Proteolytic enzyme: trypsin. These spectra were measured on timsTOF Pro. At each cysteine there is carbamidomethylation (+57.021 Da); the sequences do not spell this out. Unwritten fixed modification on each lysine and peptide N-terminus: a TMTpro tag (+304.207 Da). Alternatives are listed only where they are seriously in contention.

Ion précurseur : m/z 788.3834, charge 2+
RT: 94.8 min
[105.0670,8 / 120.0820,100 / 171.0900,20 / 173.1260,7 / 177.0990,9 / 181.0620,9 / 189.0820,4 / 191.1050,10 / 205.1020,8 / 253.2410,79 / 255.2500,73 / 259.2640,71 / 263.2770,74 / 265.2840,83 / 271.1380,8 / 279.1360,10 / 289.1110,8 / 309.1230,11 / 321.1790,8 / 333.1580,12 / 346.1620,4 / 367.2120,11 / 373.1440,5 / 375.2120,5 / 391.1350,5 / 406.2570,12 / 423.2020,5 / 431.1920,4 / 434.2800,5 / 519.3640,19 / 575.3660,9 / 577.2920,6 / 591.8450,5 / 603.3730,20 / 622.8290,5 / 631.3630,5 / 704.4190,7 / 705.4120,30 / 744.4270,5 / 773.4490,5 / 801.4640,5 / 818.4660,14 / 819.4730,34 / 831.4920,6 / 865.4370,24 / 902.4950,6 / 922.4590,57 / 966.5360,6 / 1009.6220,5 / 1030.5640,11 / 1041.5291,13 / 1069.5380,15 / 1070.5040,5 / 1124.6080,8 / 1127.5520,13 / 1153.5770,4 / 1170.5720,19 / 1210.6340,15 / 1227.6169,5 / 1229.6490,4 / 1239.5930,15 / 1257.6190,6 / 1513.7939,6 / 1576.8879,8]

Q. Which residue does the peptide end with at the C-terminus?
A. Alanine, i.e. A.

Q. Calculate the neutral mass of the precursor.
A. A neutral mass of 1574.752 Da follows from (m/z − 1.00728) × 2.

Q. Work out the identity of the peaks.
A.
120.0820: imm(F)
191.1050: y2
406.2570: b1
705.4120: b4
865.4370: b5
922.4590: b6
1041.5291: a7
1069.5380: b7
1170.5720: b8
1239.5930: b9-H2O
1257.6190: b9

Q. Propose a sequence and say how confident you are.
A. TLGECGFTSQTA (confident)

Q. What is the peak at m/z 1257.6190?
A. The signal at m/z 1257.6190 corresponds to b9, namely the first 9 residues (TLGECGFTS), charge 1+.